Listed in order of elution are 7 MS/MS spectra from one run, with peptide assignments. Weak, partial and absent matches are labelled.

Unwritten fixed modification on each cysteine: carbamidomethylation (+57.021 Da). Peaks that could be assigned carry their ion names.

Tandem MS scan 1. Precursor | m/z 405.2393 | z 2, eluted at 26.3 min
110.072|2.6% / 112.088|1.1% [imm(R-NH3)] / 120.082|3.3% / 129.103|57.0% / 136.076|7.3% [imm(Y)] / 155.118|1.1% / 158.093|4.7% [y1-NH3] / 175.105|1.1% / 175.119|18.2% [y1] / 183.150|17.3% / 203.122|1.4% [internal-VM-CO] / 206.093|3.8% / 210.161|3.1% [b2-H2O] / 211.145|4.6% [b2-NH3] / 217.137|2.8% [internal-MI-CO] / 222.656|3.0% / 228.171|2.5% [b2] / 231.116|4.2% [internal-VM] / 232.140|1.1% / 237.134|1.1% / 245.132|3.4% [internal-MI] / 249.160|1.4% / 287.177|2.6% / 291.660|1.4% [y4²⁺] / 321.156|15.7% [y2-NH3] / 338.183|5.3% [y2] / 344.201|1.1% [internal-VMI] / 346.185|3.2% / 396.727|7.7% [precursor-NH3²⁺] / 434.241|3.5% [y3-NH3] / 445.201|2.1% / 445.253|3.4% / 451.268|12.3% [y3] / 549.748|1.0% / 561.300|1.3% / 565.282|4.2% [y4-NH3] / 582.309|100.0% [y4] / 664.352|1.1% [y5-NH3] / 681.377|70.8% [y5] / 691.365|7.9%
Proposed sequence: KVMIYR
Posterior probability: 99%
PTMs: none; Molecular formula: C37H64N10O8S; Calculated mass: 808.4629 Da; Precursor mass error: +1.4 ppm; Intensity explained: 71%

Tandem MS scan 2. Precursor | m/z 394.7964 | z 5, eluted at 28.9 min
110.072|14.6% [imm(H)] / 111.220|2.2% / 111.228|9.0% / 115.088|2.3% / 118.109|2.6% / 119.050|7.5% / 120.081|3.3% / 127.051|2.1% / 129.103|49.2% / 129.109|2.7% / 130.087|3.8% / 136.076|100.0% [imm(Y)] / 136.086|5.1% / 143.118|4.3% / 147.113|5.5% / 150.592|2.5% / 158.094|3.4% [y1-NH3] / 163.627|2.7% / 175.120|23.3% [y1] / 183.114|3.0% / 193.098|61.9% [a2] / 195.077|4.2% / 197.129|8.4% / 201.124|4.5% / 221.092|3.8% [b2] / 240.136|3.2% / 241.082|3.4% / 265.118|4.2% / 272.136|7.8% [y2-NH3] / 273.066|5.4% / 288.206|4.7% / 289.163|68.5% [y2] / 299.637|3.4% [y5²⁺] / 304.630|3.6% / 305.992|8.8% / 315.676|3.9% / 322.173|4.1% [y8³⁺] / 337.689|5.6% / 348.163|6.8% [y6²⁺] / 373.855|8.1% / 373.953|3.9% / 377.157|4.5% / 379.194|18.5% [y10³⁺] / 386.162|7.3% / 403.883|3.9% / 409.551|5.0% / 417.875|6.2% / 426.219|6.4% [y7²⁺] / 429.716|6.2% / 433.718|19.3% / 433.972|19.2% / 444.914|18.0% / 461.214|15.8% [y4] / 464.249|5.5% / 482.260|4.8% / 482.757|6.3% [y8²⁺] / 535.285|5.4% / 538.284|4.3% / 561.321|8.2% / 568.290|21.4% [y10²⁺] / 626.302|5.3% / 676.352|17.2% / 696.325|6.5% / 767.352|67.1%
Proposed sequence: GYEEKLN[+0.9840]GNLRPHGDNR
Posterior probability: 98%
PTMs: deamidation on N7; Molecular formula: C82H128N28O29; Calculated mass: 1968.9402 Da; Precursor mass error: +2.7 ppm; Intensity explained: 48%

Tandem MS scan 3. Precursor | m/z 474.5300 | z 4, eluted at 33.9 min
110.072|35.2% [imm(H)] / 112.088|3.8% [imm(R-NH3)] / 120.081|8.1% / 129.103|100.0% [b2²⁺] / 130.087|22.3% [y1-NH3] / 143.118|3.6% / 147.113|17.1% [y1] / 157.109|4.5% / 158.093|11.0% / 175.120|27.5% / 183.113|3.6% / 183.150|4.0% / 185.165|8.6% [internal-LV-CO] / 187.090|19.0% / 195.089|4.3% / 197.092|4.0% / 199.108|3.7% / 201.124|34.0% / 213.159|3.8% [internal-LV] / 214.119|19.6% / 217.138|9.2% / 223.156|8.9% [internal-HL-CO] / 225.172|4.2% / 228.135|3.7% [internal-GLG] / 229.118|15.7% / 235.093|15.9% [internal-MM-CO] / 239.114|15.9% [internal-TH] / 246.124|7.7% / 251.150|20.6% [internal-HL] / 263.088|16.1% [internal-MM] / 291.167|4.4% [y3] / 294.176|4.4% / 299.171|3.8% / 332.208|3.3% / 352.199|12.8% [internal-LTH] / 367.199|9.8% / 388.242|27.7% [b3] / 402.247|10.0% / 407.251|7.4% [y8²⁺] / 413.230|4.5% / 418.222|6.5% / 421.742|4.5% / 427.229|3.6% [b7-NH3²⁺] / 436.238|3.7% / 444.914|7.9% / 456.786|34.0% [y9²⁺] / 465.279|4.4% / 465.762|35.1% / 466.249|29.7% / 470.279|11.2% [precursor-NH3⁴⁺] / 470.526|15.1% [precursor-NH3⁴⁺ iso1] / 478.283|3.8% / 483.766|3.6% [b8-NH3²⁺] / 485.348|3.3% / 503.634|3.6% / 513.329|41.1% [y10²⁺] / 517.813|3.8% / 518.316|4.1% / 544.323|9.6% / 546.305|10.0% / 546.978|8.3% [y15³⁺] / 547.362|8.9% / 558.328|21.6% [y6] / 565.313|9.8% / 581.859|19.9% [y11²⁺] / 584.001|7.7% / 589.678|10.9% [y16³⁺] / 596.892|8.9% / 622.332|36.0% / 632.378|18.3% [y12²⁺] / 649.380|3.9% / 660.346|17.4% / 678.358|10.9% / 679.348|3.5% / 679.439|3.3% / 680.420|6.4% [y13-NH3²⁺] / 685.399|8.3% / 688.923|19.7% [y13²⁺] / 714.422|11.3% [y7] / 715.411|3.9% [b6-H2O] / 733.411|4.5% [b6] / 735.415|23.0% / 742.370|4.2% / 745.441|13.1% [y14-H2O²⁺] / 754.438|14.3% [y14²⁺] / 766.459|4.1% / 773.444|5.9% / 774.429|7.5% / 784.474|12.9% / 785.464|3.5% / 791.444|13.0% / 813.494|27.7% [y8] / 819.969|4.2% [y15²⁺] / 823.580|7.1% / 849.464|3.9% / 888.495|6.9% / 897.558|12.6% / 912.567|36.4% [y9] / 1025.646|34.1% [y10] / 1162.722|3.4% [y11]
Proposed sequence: KKMMLTHLVVRPGLGSK
Posterior probability: 90%
PTMs: none; Molecular formula: C84H151N25O20S2; Calculated mass: 1894.1009 Da; Precursor mass error: -5.3 ppm; Intensity explained: 55%

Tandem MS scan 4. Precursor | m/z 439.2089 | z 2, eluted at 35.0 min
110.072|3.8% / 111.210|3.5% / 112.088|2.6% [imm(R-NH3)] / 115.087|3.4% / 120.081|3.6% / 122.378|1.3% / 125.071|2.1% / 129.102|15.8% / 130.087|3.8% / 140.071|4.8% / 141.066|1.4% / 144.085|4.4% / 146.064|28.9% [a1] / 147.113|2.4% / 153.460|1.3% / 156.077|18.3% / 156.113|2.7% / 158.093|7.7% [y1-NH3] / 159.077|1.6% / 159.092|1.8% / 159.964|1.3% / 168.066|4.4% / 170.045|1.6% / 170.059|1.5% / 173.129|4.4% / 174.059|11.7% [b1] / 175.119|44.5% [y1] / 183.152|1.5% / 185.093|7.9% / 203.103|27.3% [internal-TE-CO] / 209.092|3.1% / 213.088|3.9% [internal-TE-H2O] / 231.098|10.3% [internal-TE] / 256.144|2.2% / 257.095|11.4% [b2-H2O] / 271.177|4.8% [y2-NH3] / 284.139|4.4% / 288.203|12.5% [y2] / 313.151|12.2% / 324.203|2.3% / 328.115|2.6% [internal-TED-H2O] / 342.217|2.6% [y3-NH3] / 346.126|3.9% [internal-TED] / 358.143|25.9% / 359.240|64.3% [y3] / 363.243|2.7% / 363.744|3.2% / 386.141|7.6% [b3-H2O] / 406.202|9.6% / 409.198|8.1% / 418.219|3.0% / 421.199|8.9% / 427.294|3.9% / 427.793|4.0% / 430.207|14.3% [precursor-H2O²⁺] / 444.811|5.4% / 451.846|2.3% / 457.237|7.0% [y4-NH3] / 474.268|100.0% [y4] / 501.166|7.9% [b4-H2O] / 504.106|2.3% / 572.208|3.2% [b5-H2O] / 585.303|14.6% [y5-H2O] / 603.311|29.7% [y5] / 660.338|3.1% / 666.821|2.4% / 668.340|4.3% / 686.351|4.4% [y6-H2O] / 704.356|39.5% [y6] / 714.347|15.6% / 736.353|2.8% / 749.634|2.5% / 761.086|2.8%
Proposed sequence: [+42.0106]-MTEDALR
Posterior probability: 99%
PTMs: acetylation on the N-terminus; Molecular formula: C35H60N10O14S; Calculated mass: 876.4011 Da; Precursor mass error: +2.4 ppm; Intensity explained: 66%

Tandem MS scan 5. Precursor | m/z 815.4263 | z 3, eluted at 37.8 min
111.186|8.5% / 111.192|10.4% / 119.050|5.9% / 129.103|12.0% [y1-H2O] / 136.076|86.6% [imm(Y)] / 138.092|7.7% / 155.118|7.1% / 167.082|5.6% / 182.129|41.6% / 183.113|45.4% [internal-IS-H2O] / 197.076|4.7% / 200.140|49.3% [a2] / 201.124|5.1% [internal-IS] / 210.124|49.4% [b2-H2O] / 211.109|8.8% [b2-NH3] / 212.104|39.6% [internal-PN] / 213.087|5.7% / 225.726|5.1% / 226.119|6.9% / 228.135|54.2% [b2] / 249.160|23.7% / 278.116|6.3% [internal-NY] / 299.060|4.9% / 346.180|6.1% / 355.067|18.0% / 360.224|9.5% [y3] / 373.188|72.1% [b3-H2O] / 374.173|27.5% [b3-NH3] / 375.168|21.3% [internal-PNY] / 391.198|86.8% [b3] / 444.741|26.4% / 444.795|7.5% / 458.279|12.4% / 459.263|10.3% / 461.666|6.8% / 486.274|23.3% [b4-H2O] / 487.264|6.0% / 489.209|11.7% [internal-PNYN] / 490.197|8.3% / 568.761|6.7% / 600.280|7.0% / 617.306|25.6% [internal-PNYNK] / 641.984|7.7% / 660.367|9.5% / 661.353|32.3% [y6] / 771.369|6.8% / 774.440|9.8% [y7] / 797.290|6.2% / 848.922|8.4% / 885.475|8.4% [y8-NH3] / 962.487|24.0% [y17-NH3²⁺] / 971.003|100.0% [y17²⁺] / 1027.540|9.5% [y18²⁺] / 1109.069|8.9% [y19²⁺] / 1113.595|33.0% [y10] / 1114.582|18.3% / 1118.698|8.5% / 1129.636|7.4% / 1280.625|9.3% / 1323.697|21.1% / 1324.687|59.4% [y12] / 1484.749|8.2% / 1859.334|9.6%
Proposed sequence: QVYIPNYNKPNPNQISVN[+0.9840]NVK
Posterior probability: 85%
Other possibilities: QVYIPNYNKPNPNQISVNN[+0.9840]VK, probability 5%
Localization is not certain.
PTMs: deamidation on N18; Molecular formula: C109H170N30O34; Calculated mass: 2443.2496 Da; Precursor mass error: +3.1 ppm; Intensity explained: 71%

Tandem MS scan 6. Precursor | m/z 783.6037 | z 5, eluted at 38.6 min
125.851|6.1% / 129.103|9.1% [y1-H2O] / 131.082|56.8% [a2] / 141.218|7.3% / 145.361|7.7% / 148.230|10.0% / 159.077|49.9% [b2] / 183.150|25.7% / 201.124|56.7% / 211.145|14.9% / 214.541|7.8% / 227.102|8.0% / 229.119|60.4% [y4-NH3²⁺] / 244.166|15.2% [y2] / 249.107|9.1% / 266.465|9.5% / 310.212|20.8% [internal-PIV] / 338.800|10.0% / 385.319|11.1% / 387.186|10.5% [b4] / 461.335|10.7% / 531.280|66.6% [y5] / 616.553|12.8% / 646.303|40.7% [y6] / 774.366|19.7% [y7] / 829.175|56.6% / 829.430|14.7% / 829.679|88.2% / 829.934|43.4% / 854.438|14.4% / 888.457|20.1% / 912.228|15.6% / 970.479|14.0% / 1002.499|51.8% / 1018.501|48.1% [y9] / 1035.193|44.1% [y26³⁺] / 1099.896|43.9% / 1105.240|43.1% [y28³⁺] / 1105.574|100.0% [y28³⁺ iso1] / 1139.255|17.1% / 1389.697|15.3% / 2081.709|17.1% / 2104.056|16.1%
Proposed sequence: SAIDLTPIVVEDKEEKKEEEEKKEVMLQN[+0.9840]GETPK
Posterior probability: 90%
PTMs: deamidation on N29; Molecular formula: C168H281N41O63S; Calculated mass: 3912.9766 Da; Precursor mass error: +1.4 ppm; Intensity explained: 48%

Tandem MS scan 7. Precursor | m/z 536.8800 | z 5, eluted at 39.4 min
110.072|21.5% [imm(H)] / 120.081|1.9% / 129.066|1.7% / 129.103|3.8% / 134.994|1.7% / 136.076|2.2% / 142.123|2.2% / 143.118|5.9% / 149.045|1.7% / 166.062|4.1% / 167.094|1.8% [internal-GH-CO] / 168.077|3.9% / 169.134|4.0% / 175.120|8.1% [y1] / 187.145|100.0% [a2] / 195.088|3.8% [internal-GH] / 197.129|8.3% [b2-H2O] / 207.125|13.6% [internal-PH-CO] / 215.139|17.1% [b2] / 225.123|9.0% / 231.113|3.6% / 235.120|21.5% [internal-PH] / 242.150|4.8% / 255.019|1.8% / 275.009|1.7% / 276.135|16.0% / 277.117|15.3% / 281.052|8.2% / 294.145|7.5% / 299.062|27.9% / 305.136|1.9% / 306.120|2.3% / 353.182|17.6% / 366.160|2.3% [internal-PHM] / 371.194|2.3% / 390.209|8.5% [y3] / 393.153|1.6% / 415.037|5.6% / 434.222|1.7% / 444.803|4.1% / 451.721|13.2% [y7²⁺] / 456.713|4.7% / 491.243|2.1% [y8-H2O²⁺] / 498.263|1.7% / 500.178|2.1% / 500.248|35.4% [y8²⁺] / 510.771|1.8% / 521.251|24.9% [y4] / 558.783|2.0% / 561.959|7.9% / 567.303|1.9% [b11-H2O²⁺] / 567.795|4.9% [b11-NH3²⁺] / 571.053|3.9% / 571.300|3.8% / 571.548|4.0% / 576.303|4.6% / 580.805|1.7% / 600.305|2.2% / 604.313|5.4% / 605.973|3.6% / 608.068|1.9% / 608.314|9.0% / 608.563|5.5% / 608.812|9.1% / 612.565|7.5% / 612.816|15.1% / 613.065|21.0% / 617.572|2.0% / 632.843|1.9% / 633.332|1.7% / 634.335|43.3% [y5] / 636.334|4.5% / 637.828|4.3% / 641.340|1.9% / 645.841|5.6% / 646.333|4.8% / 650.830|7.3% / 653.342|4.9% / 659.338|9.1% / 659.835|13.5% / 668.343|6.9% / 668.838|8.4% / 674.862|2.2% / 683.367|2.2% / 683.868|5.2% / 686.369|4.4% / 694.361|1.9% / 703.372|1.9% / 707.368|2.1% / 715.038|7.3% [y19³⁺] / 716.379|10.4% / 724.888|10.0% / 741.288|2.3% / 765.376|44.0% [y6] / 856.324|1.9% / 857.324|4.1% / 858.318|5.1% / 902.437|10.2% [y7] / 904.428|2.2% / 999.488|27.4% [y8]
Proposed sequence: TLQ[+0.9840]GHSVIRSATNTTLPHMLMSQR
Posterior probability: 55%
Other possibilities: TLQGHSVIRSATN[+0.9840]TTLPHMLMSQR, probability 30%
Localization is not certain.

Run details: The analysed material came from Homo sapiens. Proteins were proteolysed with trypsin. Fragmentation: HCD.